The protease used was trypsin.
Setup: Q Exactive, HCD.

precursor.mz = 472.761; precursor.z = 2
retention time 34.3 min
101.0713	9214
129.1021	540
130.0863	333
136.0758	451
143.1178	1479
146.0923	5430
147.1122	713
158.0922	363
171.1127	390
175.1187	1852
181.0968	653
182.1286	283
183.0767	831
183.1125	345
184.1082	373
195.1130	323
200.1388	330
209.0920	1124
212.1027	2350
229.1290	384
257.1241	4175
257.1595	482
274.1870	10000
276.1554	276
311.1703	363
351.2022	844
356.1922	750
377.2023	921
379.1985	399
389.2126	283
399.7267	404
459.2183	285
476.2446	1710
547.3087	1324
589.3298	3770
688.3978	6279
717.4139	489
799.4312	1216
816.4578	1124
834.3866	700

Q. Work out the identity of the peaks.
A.
| m/z | ion |
|---|---|
| 101.0713 | a1 |
| 158.0922 | y1-NH3 |
| 175.1187 | y1 |
| 229.1290 | a2 |
| 257.1241 | b2 |
| 257.1595 | y2-NH3 |
| 274.1870 | y2 |
| 356.1922 | b3 |
| 389.2126 | y3 |
| 399.7267 | y7-H2O^2 |
| 459.2183 | y4-NH3 |
| 476.2446 | y4 |
| 589.3298 | y5 |
| 688.3978 | y6 |
| 799.4312 | y7-NH3 |
| 816.4578 | y7 |

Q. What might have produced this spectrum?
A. {"(+57.02)-AQVLSDVR": "90%"}

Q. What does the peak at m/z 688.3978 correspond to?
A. m/z: 688.3978 | Ion: y6 | Description: the last 6 residues (VLSDVR), charge 1+

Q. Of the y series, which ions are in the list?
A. y1, y2, y3, y4, y5, y6 and y7.

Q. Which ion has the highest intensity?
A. It is y2 at m/z 274.1870: the last 2 residues (VR), charge 1+.

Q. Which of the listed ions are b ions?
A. b2 and b3.